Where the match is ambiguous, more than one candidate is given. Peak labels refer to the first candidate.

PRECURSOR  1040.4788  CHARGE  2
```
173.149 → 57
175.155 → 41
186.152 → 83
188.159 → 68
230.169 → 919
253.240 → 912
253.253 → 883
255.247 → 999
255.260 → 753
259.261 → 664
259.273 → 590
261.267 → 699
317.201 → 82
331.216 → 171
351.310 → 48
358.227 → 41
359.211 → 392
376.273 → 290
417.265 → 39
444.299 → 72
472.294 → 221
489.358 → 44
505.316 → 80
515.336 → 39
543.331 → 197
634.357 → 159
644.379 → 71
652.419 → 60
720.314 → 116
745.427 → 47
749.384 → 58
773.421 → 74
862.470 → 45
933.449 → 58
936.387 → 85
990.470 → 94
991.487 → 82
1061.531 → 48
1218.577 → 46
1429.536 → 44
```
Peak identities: 230.169 is intact tag, 317.201 is b1, 376.273 is y1, 417.265 is a2, 489.358 is y2, 652.419 is y3, 720.314 is b4, 936.387 is b6
First choice: [+229.1629]-SQC[+57.0215]DTDFDDDYIK[+229.1629]
Confidence: 0.90
Mass error: -3.7 ppm | Explained intensity: 17% | Order not shown by the fragments: Q2-D4, T5-D6, F7-D10
Further peaks fit a co-eluting peptide: [+229.1629]-ELATEC[+57.0215]GVELDEEK[+229.1629] (2+), giving 472.294 is b2, 505.316 is y2, 543.331 is b3, 634.357 is y3, 644.379 is b4, 749.384 is y4, 773.421 is b5, 862.470 is y5, 933.449 is b6, 990.470 is b7, 1218.577 is b9

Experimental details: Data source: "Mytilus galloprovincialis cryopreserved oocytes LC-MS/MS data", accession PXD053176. Species of origin: Mytilus galloprovincialis. Recorded for this sample: material: oocytes; multiplexed conditions: seawater control, DMSO 1.5 M, ethylene glycol 1.5 M, each cryoprotectant with flash freezing or monitored slow freezing; fraction: 1. Peptides were generated by digestion with trypsin. The instrument used was LTQ Orbitrap Elite.